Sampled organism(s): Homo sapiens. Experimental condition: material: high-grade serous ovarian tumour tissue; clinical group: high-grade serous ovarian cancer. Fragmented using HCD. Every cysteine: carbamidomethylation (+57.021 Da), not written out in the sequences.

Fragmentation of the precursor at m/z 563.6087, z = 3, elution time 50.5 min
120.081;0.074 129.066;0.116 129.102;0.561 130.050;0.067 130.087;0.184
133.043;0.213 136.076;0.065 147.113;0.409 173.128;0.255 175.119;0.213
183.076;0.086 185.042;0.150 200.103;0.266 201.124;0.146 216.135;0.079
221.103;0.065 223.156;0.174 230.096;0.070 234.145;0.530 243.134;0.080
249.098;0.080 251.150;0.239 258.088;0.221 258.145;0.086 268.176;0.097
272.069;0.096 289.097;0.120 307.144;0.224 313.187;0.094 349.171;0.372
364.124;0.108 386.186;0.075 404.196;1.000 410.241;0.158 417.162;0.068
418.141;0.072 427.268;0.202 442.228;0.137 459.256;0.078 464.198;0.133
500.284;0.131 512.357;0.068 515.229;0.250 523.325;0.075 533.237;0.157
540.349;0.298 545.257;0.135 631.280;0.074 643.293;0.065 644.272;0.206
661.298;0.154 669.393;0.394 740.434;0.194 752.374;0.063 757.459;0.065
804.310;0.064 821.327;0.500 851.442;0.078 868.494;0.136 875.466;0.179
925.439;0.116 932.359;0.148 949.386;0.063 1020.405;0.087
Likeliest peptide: KVAQLEAQCQEPCK
Confidence: confident, 99%
Lower-ranked matches: none in contention
PTMs: only the fixed ones
Monoisotopic mass: 1687.8022 Da
Precursor error: +1.2 ppm
Backbone bonds with an ion: 10 of 13
Protein match: Fibrinogen gamma chain (FGG, P02679)
Position in protein: 153-166
Species: Homo sapiens
Residues whose order the peaks leave open: K1-Q4
Marked peaks:
120.081;0.074(?) 129.066;0.116(?) 129.102;0.561(y1-H2O) 130.050;0.067(?) 130.087;0.184(y1-NH3)
133.043;0.213(imm C(cam)) 136.076;0.065(?) 147.113;0.409(y1) 173.128;0.255(?) 175.119;0.213(?)
183.076;0.086(?) 185.042;0.150(?) 200.103;0.266(int(AQ)) 201.124;0.146(?) 216.135;0.079(?)
221.103;0.065(?) 223.156;0.174(?) 230.096;0.070(?) 234.145;0.530(?) 243.134;0.080(int(LE))
249.098;0.080(?) 251.150;0.239(?) 258.088;0.221(?) 258.145;0.086(?) 268.176;0.097(?)
272.069;0.096(?) 289.097;0.120(int(QC)) 307.144;0.224(y2) 313.187;0.094(int(AQL)) 349.171;0.372(?)
364.124;0.108(?) 386.186;0.075(y3-H2O) 404.196;1.000(y3) 410.241;0.158(b4-NH3) 417.162;0.068(?)
418.141;0.072(int(CQE)) 427.268;0.202(b4) 442.228;0.137(int(AQLE)) 459.256;0.078(?) 464.198;0.133(?)
500.284;0.131(?) 512.357;0.068(a5) 515.229;0.250(y4-H2O) 523.325;0.075(b5-NH3) 533.237;0.157(y4)
540.349;0.298(b5) 545.257;0.135(?) 631.280;0.074(?) 643.293;0.065(y5-H2O) 644.272;0.206(y5-NH3)
661.298;0.154(y5) 669.393;0.394(b6) 740.434;0.194(b7) 752.374;0.063(?) 757.459;0.065(?)
804.310;0.064(y6-NH3) 821.327;0.500(y6) 851.442;0.078(?) 868.494;0.136(b8) 875.466;0.179(?)
925.439;0.116(?) 932.359;0.148(y7-NH3) 949.386;0.063(y7) 1020.405;0.087(?)